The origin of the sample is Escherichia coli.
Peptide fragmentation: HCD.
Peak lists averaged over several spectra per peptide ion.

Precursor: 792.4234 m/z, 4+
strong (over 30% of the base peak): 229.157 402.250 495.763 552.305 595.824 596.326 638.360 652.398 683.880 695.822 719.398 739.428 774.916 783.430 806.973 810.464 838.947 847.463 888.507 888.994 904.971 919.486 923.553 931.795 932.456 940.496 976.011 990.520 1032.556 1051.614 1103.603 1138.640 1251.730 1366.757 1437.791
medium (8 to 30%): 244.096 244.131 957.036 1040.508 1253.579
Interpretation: GNGVNQHVLAILAADQQADLSQLASHIGGLR
Estimated probability: 0.80
Lower-ranked matches: NGVNQH[Carbamidomethyl]VLAILAADQQADLSQLASHIGGLR (0.10)
The fragments do not clearly separate these candidates.
Peak assignments for the first candidate: 244.096: internal DQ; 402.250: y4; 495.763: b10++; 552.305: b11++; 652.398: y6; 683.880: y13++; 719.398: y14++; 739.428: y7; 774.916: y15-NH3++; 783.430: y15++; 810.464: y8; 838.947: y16-NH3++; 847.463: y16++; 904.971: y17++; 919.486: b9; 923.553: y9; 940.496: y18++; 976.011: y19++; 990.520: b10; 1032.556: y20++; 1051.614: y10; 1103.603: b11; 1138.640: y11; 1251.730: y12; 1366.757: y13; 1437.791: y14